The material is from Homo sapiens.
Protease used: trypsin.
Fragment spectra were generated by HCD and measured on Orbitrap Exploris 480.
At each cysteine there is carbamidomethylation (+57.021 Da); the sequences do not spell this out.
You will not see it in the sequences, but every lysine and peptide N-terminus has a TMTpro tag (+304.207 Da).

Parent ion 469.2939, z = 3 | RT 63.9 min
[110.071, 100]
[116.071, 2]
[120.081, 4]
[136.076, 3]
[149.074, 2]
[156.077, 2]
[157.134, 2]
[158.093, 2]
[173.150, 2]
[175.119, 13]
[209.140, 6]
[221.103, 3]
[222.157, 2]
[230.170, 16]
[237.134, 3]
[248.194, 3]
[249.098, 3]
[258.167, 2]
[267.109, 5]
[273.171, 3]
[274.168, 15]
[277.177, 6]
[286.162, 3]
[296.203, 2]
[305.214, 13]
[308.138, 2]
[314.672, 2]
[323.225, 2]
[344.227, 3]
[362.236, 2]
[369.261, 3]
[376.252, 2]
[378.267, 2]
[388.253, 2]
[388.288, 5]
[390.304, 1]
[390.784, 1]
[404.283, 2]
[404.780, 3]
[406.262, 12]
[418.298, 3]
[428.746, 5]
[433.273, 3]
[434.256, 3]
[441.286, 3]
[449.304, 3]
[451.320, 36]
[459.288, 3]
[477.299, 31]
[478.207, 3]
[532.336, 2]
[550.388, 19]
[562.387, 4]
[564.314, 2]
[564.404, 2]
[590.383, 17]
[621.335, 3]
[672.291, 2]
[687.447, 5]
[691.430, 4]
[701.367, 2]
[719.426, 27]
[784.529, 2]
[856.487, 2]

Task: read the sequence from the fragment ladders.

The neutral mass is 1404.860 Da for the 3+ precursor at m/z 469.2939.

y series, reading in from the C-terminus, initial value water plus a proton (19.018):
y1 451.320: +432.302 = K(+304.21)
y2 550.388: +99.068 = V
y3 687.447: +137.059 = H
Last y -> MH+ (whole peptide): 718.42 = a gap, not read here

b series, read from the N-terminus, beginning at a proton (1.007):
b1 406.262: +405.255 = T with the terminal +304.21
b2 477.299: +71.037 = A
b3 590.383: +113.084 = L/I
b4 719.426: +129.043 = E
b5 856.487: +137.061 = H
Step from the final b ion to the whole peptide (MH+ - H2O): 531.37 = a gap (could be K(+304.21) + V, in either order)

The matched peptide reads TAIEHVK and has a calculated mass of 1404.859 Da. Telling L from I takes more than these masses.

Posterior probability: 99%
Fragment matches: {"imm. H": 110.071, "internal-HV-CO": 209.140, "internal-HV": 237.134, "internal-EH-H2O": 249.098, "internal-EH": 267.109, "intact tag": 305.214, "y3++": 344.227, "a1+": 378.267, "b1+": 406.262, "b5++": 428.746, "a2+": 449.304, "y1+": 451.320, "b2-H2O+": 459.288, "b2+": 477.299, "y2+": 550.388, "a3+": 562.387, "b3+": 590.383, "y3+": 687.447, "a4+": 691.430, "b4+": 719.426, "b5+": 856.487}